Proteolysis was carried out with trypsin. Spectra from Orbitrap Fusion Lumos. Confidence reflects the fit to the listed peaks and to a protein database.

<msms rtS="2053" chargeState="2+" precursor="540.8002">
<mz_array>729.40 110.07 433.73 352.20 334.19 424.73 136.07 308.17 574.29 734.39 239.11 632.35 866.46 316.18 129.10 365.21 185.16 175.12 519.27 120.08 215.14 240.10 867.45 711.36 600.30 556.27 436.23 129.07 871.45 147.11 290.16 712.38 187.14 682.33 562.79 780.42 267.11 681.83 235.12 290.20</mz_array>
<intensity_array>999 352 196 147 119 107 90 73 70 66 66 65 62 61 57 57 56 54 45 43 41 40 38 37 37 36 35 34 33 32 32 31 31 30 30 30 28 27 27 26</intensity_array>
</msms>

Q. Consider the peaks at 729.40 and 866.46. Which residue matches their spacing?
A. Spacing 137.06 -> histidine (H), residue mass 137.06.

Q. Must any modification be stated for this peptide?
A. No modification to report.

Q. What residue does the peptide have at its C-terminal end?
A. Arginine, written R.

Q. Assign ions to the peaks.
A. 175.12 = y1, 519.27 = y4, 632.35 = y5, 729.40 = y6, 365.21 = y6^2, 866.46 = y7, 433.73 = y7^2, 215.14 = b2, 352.20 = b3, 712.38 = y6-17, 424.73 = y7-18^2, 334.19 = b3-18, 187.14 = a2, 235.12 = int(HP), 239.11 = int(TH), 110.07 = immonium H

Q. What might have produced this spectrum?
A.
  LTHPITGWR | 0.99